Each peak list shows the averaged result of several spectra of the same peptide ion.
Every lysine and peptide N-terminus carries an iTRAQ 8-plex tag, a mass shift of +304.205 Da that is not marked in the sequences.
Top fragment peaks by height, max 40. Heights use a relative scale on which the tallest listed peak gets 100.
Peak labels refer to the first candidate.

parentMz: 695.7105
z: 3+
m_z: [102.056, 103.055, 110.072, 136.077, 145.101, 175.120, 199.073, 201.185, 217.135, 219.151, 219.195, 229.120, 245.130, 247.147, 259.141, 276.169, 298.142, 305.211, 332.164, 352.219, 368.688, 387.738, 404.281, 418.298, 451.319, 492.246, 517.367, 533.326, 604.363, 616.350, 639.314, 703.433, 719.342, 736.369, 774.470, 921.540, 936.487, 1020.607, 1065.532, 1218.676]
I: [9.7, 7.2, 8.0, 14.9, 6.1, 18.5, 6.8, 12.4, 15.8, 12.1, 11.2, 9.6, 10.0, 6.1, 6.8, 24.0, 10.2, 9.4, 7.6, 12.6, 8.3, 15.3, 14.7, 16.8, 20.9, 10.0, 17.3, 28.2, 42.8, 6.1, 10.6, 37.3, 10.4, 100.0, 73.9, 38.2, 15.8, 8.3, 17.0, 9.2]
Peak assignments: 102.06 (imm(E)); 175.12 (y1); 217.14 (int(PF-CO)); 219.15 (int(FV-CO)); 229.12 (int(VE)); 245.13 (int(PF)); 247.15 (int(FV)); 259.14 (y2-NH3); 276.17 (y2); 305.21 (tag ion); 332.16 (int(PFS)); 368.69 (y6^2+); 418.30 (b1); 492.25 (y4); 533.33 (b2); 604.36 (b3); 639.31 (y5); 703.43 (b4); 719.34 (y6-NH3); 736.37 (y6); 774.47 (b5); 921.54 (b6); 936.49 (y8); 1020.61 (b7); 1065.53 (y9); 1218.68 (b9-H2O)
Hits:
- IDAVAFVESIPFSETR: almost certain
Mods: only the fixed ones
Chemical formula: C88[13C]7H149N22[15N]O29
Monoisotopic mass: 2084.1097 Da
Matched intensity: 77%
Residues the ladder does not order: S9-I10, S13-E14

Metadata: Species: Escherichia coli. Precursor fragmentation: HCD.